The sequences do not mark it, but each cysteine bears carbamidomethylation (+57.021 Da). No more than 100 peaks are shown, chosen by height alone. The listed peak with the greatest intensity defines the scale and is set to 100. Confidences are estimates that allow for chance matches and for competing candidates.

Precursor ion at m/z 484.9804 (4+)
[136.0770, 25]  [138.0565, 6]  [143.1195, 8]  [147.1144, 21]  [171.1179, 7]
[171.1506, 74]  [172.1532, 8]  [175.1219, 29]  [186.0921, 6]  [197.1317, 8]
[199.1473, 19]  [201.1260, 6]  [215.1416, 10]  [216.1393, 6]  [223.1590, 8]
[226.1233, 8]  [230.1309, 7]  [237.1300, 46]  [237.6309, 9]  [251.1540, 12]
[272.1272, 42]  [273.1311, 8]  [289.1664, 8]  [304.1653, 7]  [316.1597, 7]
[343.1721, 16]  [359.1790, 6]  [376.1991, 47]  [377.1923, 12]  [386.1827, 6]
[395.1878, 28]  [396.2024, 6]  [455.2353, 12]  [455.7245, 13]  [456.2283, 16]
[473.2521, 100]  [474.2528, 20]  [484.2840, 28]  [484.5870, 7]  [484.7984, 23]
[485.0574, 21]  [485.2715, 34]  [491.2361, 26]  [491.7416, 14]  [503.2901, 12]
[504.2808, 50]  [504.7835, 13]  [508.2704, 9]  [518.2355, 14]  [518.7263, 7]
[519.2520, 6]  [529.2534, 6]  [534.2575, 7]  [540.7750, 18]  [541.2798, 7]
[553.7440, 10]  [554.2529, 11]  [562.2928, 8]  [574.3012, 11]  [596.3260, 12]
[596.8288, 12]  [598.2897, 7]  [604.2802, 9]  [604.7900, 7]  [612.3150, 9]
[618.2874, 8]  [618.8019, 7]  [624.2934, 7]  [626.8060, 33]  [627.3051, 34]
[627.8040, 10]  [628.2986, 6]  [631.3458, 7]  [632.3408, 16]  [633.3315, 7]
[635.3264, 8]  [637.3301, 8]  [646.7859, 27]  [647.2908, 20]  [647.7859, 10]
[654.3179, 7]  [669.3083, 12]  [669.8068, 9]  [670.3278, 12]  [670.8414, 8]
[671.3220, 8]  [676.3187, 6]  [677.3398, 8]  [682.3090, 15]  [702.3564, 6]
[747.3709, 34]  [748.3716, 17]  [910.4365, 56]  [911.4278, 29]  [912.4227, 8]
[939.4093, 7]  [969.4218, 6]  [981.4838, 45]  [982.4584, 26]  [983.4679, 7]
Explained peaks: 175.1219 is y1, 289.1664 is y2, 376.1991 is y3, 473.2521 is y4, 237.1300 is y4^2, 574.3012 is y5, 702.3564 is y7, 395.1878 is b3, 508.2704 is b4, 359.1790 is b9^3, 646.7859 is b11^2, 682.3090 is b12^2, 456.2283 is y4-NH3, 343.1721 is y7-NH3^2, 396.2024 is b7-H2O^2, 529.2534 is b9-H2O^2, 230.1309 is a2, 237.6309 is y4^2 isotope, 474.2528 is y4 isotope, 647.2908 is b11^2 isotope
Sequence: AWHLAETEHCGATPSNR (99%)
Modifications: only the fixed ones; Calculated monoisotopic mass: 1935.8646 Da; Mass error: +14.4 ppm; Bond coverage: 10 of 16; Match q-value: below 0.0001; Species: Homo sapiens

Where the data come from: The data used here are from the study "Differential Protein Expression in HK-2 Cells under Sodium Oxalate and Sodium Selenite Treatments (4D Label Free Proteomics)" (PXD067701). Taxonomy: Homo sapiens. Conditions of this sample: strain: HK-2; material: cells. Proteins were subjected to digestion with trypsin. Measured on Q Exactive (HCD).